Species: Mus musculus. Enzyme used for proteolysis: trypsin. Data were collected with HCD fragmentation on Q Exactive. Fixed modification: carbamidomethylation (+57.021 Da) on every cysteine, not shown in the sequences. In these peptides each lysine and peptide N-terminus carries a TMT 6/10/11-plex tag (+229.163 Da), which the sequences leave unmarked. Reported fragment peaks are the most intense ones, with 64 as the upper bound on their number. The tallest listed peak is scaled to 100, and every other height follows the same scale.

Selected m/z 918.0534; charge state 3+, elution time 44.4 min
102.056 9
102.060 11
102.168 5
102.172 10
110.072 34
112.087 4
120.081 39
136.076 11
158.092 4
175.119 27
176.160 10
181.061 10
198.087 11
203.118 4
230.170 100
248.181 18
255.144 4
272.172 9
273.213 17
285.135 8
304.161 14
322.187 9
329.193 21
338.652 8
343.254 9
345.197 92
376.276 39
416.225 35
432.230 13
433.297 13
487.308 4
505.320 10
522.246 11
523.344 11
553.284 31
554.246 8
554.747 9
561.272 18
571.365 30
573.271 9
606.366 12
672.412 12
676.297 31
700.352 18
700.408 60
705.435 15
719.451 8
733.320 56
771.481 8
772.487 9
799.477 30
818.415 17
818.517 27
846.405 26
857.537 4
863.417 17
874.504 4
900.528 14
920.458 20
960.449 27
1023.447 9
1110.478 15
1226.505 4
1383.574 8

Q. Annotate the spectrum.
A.
175.119	y1+
272.172	y2+
329.193	y3+
416.225	y4+
553.284	y5+
700.352	y6+
863.417	y7+
1023.447	y8+
1110.478	y9+
1383.574	y12+
345.197	b1+
432.230	b2+
561.272	b3+
676.297	b4+
733.320	b5+
846.405	b6+
960.449	b7+
158.092	y1-NH3+
255.144	y2-NH3+
285.135	int. FH
102.056	imm(E)
110.072	imm(H)
112.087	imm(R-NH3)
120.081	imm(F)
136.076	imm(Y)
230.170	intact tag

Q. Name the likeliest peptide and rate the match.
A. N[+0.9840]SEDGLNM[+15.9949]FDGTDSCYFHSGPR [99%]

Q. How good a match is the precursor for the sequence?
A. Error in ppm: +0.1 (calculated m/z 918.0533).

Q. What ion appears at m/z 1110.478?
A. For m/z 1110.478, the assignment is y9+: the last 9 residues (SCYFHSGPR), charge 1+.